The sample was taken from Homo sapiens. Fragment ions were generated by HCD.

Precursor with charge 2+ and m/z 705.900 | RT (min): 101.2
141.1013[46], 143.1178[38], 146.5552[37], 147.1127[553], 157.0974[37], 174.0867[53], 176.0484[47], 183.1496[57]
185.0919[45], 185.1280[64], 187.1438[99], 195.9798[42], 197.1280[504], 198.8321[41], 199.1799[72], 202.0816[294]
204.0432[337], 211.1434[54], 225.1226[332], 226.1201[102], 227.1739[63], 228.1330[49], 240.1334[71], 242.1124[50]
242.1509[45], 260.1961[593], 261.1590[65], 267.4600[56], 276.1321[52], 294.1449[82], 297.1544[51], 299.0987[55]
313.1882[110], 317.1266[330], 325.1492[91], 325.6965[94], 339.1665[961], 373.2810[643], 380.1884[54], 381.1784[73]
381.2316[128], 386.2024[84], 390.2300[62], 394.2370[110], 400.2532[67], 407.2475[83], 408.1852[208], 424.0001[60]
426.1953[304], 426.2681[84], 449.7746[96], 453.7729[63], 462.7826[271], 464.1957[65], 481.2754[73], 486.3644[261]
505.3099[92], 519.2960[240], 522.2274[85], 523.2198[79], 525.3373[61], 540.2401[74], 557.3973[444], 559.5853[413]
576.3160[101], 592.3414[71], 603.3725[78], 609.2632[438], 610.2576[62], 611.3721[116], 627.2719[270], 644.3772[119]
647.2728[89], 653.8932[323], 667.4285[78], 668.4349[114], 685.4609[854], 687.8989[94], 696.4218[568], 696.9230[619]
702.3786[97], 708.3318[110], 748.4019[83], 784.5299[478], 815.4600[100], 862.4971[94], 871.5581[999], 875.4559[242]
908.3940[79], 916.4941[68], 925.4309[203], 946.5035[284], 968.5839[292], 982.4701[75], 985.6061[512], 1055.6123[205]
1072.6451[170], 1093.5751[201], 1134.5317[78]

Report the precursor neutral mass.
From (m/z − 1.00728) × 2 we get 1409.785 Da.

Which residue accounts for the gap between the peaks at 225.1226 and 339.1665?
The gap equals 114.0439 and corresponds to asparagine (N), which has a residue mass of 114.0429.

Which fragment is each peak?
y8 = 871.5581 | b3 = 339.1665 | y6 = 685.4609 | y3 = 373.2810 | y2 = 260.1961 | y1 = 147.1127 | y9 = 985.6061 | a2 = 197.1280 | y7 = 784.5299 | y5 = 557.3973 | b6-H2O = 609.2632 | b2 = 225.1226 | b4 = 426.1953 | int. NS = 202.0816 | y9-NH3 = 968.5839 | b6 = 627.2719 | y4 = 486.3644 | b4-H2O = 408.1852 | y10-NH3 = 1055.6123 | b9 = 925.4309 | y10 = 1072.6451 | y6-NH3 = 668.4349 | int. QAL = 313.1882 | b7-H2O = 708.3318 | b5-H2O = 522.2274 | int. QALL = 426.2681 | int. SVQA = 386.2024 | b5-NH3 = 523.2198 | b5 = 540.2401 | int. LL-CO = 199.1799 | int. AL = 185.1280 | int. LL = 227.1739 | int. NS-CO = 174.0867 | int. LN = 228.1330

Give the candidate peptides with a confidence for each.
[-17.0265]-QLNSNSVQALLLK
Confidence in the match: 99%

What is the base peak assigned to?
m/z 871.5581 is due to y8, that is, the last 8 residues (SVQALLLK), charge 1+.

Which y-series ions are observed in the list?
y1, y2, y3, y4, y5, y6, y7, y8, y9 and y10.